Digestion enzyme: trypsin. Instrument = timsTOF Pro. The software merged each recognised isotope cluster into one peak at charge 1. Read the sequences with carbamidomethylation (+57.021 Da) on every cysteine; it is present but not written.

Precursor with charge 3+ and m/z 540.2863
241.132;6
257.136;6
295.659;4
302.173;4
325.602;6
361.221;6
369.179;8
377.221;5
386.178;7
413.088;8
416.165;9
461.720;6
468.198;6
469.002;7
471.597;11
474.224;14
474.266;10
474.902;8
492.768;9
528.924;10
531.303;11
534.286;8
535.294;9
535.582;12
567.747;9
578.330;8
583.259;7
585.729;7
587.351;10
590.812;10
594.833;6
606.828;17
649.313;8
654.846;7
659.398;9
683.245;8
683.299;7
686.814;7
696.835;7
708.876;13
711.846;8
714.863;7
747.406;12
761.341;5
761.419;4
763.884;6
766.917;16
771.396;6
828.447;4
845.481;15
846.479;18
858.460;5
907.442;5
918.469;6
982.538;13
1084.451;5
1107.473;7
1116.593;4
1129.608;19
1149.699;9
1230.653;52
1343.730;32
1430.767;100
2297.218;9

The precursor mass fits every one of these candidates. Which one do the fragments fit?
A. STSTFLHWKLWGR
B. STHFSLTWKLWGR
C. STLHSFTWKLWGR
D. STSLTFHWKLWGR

Answer: D

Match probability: 99%
Assignments:
302.17 int(TSL)
531.30 y4
534.29 parent-H2O+++
606.83 y9-H2O++
659.40 y5
828.45 y6-NH3
845.48 y6
982.54 y7
1129.61 y8
1230.65 y9
1343.73 y10
1430.77 y11